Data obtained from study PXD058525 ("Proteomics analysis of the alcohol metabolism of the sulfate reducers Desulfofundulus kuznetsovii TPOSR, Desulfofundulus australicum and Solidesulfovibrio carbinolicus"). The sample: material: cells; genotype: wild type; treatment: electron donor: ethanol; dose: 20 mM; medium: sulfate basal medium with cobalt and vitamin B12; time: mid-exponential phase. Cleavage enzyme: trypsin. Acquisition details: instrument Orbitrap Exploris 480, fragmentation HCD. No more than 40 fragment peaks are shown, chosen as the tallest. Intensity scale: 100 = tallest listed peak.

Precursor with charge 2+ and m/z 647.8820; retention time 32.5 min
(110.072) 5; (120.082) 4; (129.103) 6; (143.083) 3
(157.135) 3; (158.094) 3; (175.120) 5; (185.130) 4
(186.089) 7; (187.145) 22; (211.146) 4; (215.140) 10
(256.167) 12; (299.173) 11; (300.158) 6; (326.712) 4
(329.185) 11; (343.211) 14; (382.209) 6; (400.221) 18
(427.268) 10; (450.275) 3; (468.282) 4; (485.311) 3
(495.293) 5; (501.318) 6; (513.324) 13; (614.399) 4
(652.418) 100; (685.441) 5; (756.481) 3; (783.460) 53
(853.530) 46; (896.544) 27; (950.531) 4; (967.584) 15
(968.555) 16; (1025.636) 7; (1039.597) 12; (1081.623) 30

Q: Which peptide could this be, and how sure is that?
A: AALADPAALAALAR [0.99]

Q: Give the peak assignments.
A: 853.53 y9 | 968.56 y10 | 1039.60 y11 | 256.17 b3 | 427.27 y9(2+) | 300.16 int LAD | 501.32 y5 | 495.29 int PAALAA | 175.12 y1 | 685.44 y7 | 614.40 y6 | 143.08 b2 | 756.48 y8 | 158.09 y1-17
Apparently also in the isolation window: TLNALMPLVPAR/2 at m/z 648.38, with 215.14 b2 | 329.19 b3 | 343.21 y3 | 400.22 b4 | 652.42 y6 | 783.46 y7 | 896.54 y8 | 967.58 y9 | 1081.62 y10